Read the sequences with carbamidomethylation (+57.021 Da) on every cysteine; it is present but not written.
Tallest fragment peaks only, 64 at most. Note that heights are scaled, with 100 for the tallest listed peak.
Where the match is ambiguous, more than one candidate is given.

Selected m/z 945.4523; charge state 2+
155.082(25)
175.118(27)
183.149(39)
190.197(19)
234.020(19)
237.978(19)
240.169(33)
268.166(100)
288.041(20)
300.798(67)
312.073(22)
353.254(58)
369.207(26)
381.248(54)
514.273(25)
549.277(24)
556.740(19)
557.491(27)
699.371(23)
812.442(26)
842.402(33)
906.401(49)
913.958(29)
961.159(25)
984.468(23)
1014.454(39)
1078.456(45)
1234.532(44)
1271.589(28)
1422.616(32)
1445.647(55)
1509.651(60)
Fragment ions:
b(3): 268.17
y(16): 1509.65
a(4): 353.25
y(16)-CH4SO: 1445.65
b(4): 381.25
y(9): 906.40
y(11): 1078.46
y(13): 1234.53
a(2): 183.15
y(11)-CH4SO: 1014.45
a(3): 240.17
y(9)-CH4SO: 842.40
y(15): 1422.62
y(14)-CH4SO: 1271.59
y(1): 175.12
b(9): 812.44
int PG: 155.08
y(5): 549.28
Best candidate: IPGISSTGVGDGGNELGM[Oxidation]GR
Probability correct: 90%
Error: -2.6 ppm | Backbone bonds with an ion: 8 of 19 | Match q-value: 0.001 | Measured neutral mass: 1888.890 Da

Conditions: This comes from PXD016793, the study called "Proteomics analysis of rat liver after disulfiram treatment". Source organism: Rattus norvegicus. Sample conditions: strain: Sprague-Dawley; material: liver; treatment: none (standard diet alone); dose: 0 mg/kg body weight; medium: standard diet; time: 12 weeks. The digest was prepared with trypsin. Mass spectrometer Q Exactive, fragmentation HCD.